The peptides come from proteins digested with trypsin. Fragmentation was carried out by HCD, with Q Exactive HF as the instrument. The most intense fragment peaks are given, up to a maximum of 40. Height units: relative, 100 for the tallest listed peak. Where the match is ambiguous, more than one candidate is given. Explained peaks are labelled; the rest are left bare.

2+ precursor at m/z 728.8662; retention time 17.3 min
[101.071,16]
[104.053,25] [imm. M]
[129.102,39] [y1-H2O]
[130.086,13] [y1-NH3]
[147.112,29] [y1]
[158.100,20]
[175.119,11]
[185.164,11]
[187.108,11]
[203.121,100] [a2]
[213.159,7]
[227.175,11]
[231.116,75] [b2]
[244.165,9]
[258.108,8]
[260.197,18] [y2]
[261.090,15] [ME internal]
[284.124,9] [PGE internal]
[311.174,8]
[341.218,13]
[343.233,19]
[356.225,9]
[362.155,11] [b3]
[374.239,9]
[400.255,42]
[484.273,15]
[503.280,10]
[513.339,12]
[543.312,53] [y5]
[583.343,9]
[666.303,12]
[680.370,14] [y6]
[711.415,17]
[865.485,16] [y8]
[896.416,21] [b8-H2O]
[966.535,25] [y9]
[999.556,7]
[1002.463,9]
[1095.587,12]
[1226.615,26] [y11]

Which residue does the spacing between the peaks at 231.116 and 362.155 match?
Peak-to-peak difference 131.039; matches methionine (M), residue mass 131.040.

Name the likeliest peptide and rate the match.
- MVMETGKHPGELK | 99%

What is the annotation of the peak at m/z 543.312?
m/z 543.312 is assigned as y5, that is, the last 5 residues (PGELK), charge 1+.

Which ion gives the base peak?
Assignment for m/z 203.121: a2, i.e. the first 2 residues (MV), charge 1+, minus CO.

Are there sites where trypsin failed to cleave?
It contains 1, located after K7.